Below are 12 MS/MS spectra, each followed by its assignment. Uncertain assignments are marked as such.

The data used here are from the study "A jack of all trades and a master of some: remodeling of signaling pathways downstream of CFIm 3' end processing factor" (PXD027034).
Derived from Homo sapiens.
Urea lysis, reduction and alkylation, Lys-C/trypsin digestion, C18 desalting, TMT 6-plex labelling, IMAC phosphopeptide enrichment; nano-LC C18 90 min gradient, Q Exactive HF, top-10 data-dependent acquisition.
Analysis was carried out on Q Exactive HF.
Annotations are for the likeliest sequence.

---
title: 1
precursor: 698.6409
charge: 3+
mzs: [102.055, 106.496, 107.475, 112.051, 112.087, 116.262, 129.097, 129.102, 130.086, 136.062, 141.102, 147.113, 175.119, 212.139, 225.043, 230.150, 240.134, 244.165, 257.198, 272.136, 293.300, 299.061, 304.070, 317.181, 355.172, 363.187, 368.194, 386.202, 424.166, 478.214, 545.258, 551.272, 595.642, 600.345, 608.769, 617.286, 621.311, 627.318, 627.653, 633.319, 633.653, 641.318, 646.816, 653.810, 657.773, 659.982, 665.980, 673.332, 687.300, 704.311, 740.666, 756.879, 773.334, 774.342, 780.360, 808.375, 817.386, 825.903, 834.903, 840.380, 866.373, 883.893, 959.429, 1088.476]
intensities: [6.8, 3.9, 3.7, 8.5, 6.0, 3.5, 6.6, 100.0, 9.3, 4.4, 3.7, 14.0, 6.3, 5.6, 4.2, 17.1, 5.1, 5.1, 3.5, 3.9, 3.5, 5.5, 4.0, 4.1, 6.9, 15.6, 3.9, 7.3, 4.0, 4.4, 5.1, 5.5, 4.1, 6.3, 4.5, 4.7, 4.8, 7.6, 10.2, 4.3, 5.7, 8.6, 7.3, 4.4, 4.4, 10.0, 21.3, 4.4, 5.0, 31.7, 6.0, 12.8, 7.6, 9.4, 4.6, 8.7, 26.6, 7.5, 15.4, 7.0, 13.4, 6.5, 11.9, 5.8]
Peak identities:
147.113 y1
363.187 y3
478.214 y4
704.311 y6
657.773 y11++
230.150 b2
317.181 b3
780.360 b7
129.102 y1-H2O
130.086 y1-NH3
773.334 y7-H3PO4
959.429 y9-H3PO4
1088.476 y10-H3PO4
756.879 y14-H3PO4++
840.380 y15-H3PO4++
883.893 y16-H3PO4++
212.139 b2-H2O
386.202 b4-H3PO4
646.816 b12-H3PO4++
665.980 parent-H3PO4+++
257.198 int(KK)
102.055 E immonium
First choice: TKSS[Phospho]PAKKESVS[Phospho]PEDSEK
ID confidence: 0.90
Other possibilities: TKSS[Phospho]PAKKES[Phospho]VSPEDSEK (confidence 0.10)
Modified residues: phosphorylation on S4 and phosphorylation on S12
Chemical formula: C80H138N22O39P2
Monoisotopic mass: 2092.8967 Da
Source protein: Replication factor C subunit 1 (RFC1, P35251)
Order not fixed by the main ion series: T1-K2, S4-K7, K8-S12, P13-E14, S16-E17

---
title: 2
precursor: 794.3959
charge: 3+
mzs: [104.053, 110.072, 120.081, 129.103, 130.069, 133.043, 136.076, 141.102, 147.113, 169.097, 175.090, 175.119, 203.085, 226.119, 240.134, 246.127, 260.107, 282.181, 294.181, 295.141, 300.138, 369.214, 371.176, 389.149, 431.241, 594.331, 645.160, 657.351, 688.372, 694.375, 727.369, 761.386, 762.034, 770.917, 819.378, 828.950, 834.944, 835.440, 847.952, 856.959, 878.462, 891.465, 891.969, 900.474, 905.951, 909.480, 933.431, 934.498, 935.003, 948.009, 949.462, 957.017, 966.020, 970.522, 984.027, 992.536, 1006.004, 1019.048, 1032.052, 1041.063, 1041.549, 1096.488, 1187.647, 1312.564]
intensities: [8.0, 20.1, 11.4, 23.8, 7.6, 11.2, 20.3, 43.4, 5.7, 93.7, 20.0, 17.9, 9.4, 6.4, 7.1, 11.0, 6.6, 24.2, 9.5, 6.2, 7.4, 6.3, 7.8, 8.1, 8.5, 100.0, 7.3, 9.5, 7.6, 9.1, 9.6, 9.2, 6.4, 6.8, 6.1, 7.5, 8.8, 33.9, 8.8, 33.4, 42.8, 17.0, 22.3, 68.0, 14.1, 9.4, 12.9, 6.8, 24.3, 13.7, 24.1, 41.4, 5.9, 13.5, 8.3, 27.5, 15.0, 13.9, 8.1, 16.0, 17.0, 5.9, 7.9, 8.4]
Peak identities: no ion series assigned
First choice: no confident match

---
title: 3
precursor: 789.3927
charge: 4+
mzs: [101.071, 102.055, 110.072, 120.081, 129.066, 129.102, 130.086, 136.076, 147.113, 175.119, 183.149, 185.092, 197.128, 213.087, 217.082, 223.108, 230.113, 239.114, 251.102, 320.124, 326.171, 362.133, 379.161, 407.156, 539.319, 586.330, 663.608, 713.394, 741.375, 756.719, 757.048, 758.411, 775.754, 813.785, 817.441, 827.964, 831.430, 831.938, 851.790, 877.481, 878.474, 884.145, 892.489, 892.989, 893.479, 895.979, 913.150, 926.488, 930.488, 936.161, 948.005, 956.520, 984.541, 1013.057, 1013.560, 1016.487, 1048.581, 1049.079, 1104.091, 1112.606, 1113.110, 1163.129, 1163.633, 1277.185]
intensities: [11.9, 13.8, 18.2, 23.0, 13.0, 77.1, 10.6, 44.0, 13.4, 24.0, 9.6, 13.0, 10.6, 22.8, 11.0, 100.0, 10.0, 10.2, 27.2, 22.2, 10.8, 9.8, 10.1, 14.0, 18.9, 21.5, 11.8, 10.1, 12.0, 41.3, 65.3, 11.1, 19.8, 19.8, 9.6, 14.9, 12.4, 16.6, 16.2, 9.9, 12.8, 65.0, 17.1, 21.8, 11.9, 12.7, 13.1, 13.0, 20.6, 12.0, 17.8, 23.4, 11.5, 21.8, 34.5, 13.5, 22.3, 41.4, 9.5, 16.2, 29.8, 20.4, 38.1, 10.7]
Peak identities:
175.119 y1
586.330 y5
984.541 y9
827.964 y14++
892.489 y15++
956.520 y16++
1013.057 y17++
1048.581 y18++
1163.129 y20++
775.754 y20+++
1277.185 y22++
851.790 y22+++
884.145 y23+++
913.150 y24+++
251.102 b2
948.005 y16-NH3++
1104.091 y19-NH3++
320.124 b3-H3PO4
407.156 b4-H3PO4
223.108 a2
185.092 int(SP)
213.087 int(PD)
230.113 int(TQ)
326.171 int(PDI)
101.071 Q immonium
102.055 E immonium
136.076 Y immonium
892.989 y15++ isotope
893.479 y15++ 2nd isotope
1013.560 y17++ isotope
1049.079 y18++ isotope
1163.633 y20++ isotope
First choice: SYS[Phospho]SPDITQAIQEEEKRKPTVTPTVNR
ID confidence: 0.50
Other possibilities: SYSS[Phospho]PDITQAIQEEEKRKPTVTPTVNR (confidence 0.40)
Source protein: Ubiquitin carboxyl-terminal hydrolase 8 (USP8, P40818)

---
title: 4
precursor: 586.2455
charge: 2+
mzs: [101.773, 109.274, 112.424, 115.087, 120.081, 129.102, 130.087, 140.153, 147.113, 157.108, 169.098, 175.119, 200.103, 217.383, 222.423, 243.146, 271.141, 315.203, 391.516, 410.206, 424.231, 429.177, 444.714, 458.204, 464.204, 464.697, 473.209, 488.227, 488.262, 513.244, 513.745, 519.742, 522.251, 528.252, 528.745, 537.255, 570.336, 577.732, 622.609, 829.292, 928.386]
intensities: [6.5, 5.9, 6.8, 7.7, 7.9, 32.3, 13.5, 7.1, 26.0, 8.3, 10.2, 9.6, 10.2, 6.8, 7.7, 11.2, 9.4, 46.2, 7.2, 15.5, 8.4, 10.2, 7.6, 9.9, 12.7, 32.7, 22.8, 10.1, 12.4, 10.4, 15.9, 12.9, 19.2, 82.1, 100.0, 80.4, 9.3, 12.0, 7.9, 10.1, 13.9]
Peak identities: no ion series assigned
First choice: not identified

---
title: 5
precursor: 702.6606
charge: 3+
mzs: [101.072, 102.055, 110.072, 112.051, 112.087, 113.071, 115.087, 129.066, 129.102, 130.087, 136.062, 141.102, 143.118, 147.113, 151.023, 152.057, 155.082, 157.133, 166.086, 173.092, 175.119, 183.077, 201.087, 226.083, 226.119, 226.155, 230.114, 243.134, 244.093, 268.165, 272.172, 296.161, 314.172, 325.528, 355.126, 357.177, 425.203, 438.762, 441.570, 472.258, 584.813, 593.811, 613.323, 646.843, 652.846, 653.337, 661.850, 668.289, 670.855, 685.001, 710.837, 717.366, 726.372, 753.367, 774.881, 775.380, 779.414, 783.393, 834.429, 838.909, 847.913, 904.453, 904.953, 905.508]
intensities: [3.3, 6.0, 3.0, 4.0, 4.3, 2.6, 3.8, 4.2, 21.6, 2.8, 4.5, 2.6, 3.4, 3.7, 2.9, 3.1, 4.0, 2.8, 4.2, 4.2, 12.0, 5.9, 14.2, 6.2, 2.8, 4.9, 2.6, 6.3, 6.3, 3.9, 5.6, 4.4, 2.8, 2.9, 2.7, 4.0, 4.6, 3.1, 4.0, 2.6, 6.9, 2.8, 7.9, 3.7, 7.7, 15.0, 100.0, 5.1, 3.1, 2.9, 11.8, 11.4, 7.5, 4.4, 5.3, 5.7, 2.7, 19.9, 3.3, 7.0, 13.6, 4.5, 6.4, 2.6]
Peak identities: no ion series assigned
First choice: unidentified

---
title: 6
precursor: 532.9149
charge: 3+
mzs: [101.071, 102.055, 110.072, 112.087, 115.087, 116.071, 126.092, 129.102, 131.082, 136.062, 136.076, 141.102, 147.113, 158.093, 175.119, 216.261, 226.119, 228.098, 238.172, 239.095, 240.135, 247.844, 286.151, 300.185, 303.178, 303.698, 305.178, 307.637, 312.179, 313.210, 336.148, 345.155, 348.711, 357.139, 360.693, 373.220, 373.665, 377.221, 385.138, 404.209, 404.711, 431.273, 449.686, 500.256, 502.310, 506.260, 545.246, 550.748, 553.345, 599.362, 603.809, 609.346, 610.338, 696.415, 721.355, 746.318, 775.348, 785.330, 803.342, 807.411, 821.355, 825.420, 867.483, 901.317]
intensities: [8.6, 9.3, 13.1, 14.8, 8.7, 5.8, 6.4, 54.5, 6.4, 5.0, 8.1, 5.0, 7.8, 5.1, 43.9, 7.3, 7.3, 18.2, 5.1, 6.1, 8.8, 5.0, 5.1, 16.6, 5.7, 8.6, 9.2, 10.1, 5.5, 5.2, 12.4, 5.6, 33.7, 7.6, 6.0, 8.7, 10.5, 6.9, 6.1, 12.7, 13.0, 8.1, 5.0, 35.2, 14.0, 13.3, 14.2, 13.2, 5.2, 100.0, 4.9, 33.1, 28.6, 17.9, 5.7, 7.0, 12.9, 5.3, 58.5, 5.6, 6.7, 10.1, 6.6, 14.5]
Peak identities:
175.119 y1
303.178 y2
431.273 y3
502.310 y4
599.362 y5
300.185 y5++
696.415 y6
348.711 y6++
377.221 y7++
867.483 y9
901.317 b9
158.093 y1-NH3
286.151 y2-NH3
545.246 b5-H3PO4
345.155 b7-H3PO4++
385.138 b7-H2O++
746.318 b8-H3PO4
373.665 b8-H3PO4++
803.342 b9-H3PO4
500.256 parent-H3PO4+++
101.071 Q immonium
112.087 R-NH3 immonium
First choice: RGFS[Phospho]DSGGGPPAKQR
ID confidence: 0.75
Other possibilities: RGFSDS[Phospho]GGGPPAKQR (confidence 0.25)
Source protein: Pinin (PNN, Q9H307)

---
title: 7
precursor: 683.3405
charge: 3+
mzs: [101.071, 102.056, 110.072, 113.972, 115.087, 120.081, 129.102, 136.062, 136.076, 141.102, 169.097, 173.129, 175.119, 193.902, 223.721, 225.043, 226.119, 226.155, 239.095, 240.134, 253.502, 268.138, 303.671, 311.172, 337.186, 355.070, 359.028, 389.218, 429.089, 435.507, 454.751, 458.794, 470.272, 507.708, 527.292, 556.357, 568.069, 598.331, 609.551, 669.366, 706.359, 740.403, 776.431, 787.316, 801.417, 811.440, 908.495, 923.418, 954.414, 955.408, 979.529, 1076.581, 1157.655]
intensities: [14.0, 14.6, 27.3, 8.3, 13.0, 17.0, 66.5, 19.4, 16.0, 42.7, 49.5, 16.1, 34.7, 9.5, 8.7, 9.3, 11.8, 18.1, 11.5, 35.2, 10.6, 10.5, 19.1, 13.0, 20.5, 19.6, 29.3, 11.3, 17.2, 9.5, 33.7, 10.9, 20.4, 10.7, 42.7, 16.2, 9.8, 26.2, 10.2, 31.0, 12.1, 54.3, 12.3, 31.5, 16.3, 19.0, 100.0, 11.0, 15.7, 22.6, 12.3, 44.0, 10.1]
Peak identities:
175.119 y1
470.272 y4
527.292 y5
598.331 y6
669.366 y7
740.403 y8
811.440 y9
908.495 y10
454.751 y10++
979.529 y11
1076.581 y12
268.138 b2-NH3
706.359 b7-H3PO4
787.316 b7-NH3
954.414 b9-H2O
955.408 b9-NH3
101.071 a1
141.102 int(PA-CO)
169.097 int(PA)
226.119 int(AGP)
240.134 int(APA)
311.172 int(APAA)
337.186 int(PAPA)
First choice: QRSPS[Phospho]PAPAPAPAAAAGPPTR
ID confidence: 0.50
Other possibilities: QRS[Phospho]PSPAPAPAPAAAAGPPTR (confidence 0.45)
Source protein: Splicing factor, arginine/serine-rich 19 (SCAF1, Q9H7N4)

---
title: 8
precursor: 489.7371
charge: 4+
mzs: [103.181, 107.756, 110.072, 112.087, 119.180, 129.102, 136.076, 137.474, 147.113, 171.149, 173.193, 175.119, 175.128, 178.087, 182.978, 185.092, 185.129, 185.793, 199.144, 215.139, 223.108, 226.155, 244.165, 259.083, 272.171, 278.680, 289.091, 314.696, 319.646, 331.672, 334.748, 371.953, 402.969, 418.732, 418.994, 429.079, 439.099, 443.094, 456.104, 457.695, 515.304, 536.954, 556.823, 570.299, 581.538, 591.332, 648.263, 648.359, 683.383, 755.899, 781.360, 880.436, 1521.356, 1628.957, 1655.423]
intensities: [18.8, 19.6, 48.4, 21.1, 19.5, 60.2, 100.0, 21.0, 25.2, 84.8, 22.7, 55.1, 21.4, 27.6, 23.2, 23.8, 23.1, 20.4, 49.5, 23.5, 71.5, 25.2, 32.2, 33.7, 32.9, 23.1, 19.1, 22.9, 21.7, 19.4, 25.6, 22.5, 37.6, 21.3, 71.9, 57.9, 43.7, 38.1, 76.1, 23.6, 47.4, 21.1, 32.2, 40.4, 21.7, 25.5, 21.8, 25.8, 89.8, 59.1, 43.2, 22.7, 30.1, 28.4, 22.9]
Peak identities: no ion series assigned
First choice: unknown

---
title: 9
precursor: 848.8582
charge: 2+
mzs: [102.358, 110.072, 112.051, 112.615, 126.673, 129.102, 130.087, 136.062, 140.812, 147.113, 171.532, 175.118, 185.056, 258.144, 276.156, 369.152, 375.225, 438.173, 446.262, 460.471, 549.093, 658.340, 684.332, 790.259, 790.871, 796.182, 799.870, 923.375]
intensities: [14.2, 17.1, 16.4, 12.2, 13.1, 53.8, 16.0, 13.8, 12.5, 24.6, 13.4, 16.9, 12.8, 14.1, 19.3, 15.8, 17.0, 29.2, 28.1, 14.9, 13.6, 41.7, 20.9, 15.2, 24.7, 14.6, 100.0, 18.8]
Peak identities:
147.113 y1
276.156 y2
375.225 y3
446.262 y4
658.340 y6
369.152 b4
129.102 y1-H2O
130.087 y1-NH3
258.144 y2-H2O
684.332 y13-H3PO4++
438.173 b5-H2O
799.870 parent-H3PO4++
110.072 H immonium
First choice: SSGHSSSELS[Phospho]PDAVEK
ID confidence: 0.40
Other possibilities: SSGHS[Phospho]SSELSPDAVEK (confidence 0.25); SSGHSSS[Phospho]ELSPDAVEK (confidence 0.10); SSGHSS[Phospho]SELSPDAVEK (confidence 0.10)
Source protein: Serine/arginine repetitive matrix protein 2 (SRRM2, Q9UQ35)

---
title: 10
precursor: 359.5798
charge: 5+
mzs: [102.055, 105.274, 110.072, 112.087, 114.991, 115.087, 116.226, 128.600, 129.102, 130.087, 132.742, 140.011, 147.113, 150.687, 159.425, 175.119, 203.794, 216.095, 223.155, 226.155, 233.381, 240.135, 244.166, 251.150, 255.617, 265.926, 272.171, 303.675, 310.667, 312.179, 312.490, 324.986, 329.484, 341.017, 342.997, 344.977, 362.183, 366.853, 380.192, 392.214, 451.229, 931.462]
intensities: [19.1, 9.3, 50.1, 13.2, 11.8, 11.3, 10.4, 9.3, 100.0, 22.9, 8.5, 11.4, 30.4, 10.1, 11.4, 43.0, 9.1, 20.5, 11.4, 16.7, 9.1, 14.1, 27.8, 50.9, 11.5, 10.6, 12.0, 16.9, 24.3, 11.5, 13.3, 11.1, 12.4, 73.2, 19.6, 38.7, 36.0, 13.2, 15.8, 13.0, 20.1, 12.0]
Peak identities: no ion series assigned
First choice: none found

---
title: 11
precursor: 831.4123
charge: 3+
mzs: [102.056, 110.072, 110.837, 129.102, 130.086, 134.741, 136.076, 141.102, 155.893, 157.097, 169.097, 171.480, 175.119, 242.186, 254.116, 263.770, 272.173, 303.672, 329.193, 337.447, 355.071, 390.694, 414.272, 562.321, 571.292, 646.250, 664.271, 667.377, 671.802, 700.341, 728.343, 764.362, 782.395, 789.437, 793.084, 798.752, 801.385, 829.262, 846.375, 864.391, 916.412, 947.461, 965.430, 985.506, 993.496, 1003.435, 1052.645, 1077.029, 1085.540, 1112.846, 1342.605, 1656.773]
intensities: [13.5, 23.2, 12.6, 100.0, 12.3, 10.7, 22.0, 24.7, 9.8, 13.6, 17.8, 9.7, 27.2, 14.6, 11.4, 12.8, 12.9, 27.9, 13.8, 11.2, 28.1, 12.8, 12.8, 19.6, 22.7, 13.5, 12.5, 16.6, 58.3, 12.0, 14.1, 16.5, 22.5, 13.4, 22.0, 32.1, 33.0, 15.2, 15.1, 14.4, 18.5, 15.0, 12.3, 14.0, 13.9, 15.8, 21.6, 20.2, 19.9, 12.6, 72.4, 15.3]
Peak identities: no ion series assigned
First choice: no reliable match

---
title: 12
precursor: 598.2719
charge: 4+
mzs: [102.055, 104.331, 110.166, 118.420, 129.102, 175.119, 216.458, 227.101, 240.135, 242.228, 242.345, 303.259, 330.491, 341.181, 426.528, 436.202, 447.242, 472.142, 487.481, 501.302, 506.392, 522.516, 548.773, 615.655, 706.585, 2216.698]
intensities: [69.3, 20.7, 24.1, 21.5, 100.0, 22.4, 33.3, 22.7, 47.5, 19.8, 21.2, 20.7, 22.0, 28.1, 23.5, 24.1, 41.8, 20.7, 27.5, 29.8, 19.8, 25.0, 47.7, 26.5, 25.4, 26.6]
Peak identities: no ion series assigned
First choice: unknown